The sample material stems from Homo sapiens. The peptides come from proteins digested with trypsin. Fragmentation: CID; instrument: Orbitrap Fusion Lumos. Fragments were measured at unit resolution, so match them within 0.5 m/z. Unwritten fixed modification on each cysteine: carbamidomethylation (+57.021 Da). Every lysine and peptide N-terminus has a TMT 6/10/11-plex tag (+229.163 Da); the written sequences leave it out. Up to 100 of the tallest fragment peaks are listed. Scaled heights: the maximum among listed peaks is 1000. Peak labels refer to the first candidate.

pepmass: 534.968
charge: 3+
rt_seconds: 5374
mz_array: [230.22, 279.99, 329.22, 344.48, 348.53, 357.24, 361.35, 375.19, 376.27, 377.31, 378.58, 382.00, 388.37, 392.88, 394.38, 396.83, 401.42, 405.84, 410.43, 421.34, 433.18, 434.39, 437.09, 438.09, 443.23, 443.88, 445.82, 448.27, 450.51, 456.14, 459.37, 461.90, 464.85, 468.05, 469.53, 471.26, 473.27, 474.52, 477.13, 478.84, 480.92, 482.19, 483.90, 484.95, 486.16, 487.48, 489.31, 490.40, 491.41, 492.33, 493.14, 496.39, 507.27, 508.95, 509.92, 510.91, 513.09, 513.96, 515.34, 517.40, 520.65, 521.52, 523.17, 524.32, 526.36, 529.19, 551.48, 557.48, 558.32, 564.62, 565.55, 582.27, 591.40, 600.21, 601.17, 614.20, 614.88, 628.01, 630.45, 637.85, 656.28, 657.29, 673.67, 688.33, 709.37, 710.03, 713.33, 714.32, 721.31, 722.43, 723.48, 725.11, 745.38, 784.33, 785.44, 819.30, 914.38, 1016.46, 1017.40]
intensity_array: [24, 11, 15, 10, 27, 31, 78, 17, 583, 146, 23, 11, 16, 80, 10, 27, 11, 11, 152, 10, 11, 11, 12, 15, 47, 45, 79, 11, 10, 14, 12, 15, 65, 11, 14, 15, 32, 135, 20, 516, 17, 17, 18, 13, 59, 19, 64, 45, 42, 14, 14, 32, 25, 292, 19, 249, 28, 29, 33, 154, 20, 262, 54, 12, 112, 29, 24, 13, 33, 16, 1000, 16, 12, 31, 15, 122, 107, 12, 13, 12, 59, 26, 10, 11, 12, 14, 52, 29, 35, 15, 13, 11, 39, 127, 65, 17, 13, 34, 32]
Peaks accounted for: y1 +K (376.27) | y2 +L (489.31) | y3 +S(+79.97) (656.28) | y4++ +Y (410.43) | y5++ +A (445.82) | b4 (600.21) | b5 +L (713.33) | b5++ (357.24) | b6 +A (784.33) | b6++ (392.88) | b7++ +Y (474.52) | b9++ +S(+79.97)L (614.20) | y3-H3PO4 (558.32) | y4-H3PO4 (721.31) | y4-H3PO4++ (361.35) | y5-H3PO4++ (396.83) | b8-H3PO4 (1016.46) | b8-H3PO4++ (508.95) | b9-H3PO4++ (565.55) | y1 M+1 (377.31) | b4 M+1 (601.17) | y3 M+1 (657.29) | b5 M+1 (714.32) | y4-H3PO4 M+1 (722.43) | b6 M+1 (785.44)
What it could be:
  VPSSLAYS(+79.97)LK: confident
PTMs: phosphorylation on S8
Explained intensity: 54%
Bond coverage: 6 of 9
Source protein: Inner centromere protein (INCENP, Q9NQS7)
Location: 907-916
Order not fixed by the main ion series: V1-S4